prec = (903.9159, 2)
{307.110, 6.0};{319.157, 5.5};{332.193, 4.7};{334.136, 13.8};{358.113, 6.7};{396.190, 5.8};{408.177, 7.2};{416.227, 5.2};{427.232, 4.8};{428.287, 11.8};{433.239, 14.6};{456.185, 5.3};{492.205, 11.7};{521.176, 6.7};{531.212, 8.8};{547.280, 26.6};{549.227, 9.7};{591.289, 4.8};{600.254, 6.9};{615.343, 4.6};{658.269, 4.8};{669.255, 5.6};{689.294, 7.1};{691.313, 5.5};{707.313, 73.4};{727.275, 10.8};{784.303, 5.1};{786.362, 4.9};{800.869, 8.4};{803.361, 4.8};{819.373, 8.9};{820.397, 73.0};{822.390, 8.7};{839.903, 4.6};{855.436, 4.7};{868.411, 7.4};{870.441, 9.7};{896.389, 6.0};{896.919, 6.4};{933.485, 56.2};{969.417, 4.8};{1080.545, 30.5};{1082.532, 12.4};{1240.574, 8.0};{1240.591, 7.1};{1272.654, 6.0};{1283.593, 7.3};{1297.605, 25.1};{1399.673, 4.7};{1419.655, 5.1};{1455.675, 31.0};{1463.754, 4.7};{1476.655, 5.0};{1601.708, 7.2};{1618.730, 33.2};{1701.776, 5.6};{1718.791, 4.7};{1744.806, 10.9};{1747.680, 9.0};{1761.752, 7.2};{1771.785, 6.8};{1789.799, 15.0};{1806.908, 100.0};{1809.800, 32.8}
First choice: STYGTGC(cam)FLLC(cam)NTGQK, almost certain, 99%
Precursor error: +5.3 ppm
Explained intensity: 53%
Backbone bonds with an ion: 11 of 15
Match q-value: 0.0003
Protein: glycerol kinase (Gykl1, Q8C635)
Measured neutral mass: 1805.817 Da
Order taken from the database: S1-T2, G4-T5, G14-K16
Interpreted peaks: 707.31 -> y6, 820.40 -> y7, 933.49 -> y8, 1618.73 -> y14, 1455.68 -> y13, 1080.55 -> y9, 547.28 -> y5, 1297.61 -> y11, 433.24 -> y4, 334.14 -> b3-H2O, 492.21 -> b5-H2O, 727.28 -> b7, 549.23 -> b6-H2O, 800.87 -> y14-H2O(2+), 1240.57 -> y10, 1601.71 -> y14-NH3, 689.29 -> y6-H2O, 1701.78 -> y15-H2O, 691.31 -> y12-NH3(2+), 803.36 -> y7-NH3, 969.42 -> b9-H2O, 332.19 -> y3

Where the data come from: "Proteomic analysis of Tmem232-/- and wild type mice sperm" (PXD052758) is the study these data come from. The sample derives from Mus musculus. Experimental condition: material: sperm from caudal epididymis; time: 8 weeks old; multiplexed genotypes: Tmem232 knockout and wild type. The sample was digested using trypsin. Spectra were acquired on timsTOF Pro. The peak lists were processed by MaxQuant, which moves fragments of known charge to their 1+ m/z.